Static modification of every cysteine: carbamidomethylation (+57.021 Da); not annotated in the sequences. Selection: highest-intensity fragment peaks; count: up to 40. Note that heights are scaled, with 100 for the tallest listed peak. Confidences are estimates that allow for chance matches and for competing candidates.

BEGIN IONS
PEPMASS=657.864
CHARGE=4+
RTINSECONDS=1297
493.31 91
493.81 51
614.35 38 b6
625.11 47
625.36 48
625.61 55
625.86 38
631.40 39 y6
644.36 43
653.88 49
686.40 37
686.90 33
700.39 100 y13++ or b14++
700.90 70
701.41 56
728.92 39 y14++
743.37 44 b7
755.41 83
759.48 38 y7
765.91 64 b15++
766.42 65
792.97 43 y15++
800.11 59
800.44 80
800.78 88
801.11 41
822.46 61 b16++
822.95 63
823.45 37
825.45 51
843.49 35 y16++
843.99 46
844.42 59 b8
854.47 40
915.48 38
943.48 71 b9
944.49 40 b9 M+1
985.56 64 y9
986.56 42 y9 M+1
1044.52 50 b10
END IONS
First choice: VERSAAETVTKGGIMLPEKSQGKVL (secure, 99%)
PTMs: none; Chemical formula: C113H198N32O37S; Theoretical neutral mass: 2627.4316 Da; Share of listed intensity explained: 39%; Backbone bonds with an ion: 10 of 24; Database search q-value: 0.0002; Protein match: 10 kDa heat shock protein, mitochondrial (HSPE1, P61604); Residues: 18-42; Species: Homo sapiens; Order taken from the database: V1-A6, G12-M15, P17-E18, S20-L25

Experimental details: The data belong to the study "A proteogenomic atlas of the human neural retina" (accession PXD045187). The sample was sourced from Homo sapiens. Sample conditions: material: neural retina; clinical group: healthy (no visual impairment). The protease here was chymotrypsin. The measurements were made on timsTOF Pro 2. The fragment scans are low resolution (about ±0.5 m/z).